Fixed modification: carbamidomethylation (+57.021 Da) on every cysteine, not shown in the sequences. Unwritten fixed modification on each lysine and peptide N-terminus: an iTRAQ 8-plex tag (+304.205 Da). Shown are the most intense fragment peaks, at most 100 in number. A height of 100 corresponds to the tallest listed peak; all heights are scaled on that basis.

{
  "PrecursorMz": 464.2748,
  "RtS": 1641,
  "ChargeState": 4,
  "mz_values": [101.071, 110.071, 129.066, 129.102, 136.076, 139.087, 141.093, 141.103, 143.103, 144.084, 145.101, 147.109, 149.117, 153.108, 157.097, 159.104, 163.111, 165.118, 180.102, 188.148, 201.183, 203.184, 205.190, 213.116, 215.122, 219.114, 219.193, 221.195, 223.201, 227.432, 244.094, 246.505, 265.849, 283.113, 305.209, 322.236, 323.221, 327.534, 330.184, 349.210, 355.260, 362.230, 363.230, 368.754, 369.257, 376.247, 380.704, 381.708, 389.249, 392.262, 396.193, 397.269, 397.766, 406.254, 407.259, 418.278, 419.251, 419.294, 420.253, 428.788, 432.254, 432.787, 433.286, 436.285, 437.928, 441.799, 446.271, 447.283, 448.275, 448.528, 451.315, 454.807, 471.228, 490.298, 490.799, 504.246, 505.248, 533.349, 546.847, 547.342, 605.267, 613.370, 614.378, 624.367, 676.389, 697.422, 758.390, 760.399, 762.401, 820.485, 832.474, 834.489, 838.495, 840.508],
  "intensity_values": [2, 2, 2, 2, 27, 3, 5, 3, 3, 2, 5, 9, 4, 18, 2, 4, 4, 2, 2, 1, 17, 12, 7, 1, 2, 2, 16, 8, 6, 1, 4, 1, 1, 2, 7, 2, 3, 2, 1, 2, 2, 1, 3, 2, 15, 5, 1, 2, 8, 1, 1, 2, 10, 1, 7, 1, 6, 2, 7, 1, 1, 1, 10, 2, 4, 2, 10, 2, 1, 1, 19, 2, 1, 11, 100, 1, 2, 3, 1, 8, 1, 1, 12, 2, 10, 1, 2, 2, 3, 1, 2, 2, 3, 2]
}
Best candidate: KGADIM(+15.99)YK
ID confidence: confident
Precursor error: -8.0 ppm
Intensity explained: 43%
Bond coverage: 7 of 7
Protein: ADP/ATP translocase (SLC25A6, A0A452EB34)
Residues: 245-252
What each peak is:
Imm-Y: 136.076
cleaved tag: 305.209
b(1)²⁺: 369.257
b(2)-NH3²⁺: 389.249
b(2)²⁺: 397.766
b(3)²⁺: 433.286
p-CH4SO⁴⁺: 448.275
p-CH4SO⁴⁺+i: 448.528
y(1): 451.315
b(4)²⁺: 490.799
b(5)²⁺: 547.342
y(2): 614.378

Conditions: The sample under study is from Capra hircus. The sample: strain: Anhui white goat; material: ovary; itraq mix: prepubertal and pubertal ovaries. The peptides result from digestion with trypsin. The instrument was Q Exactive HF.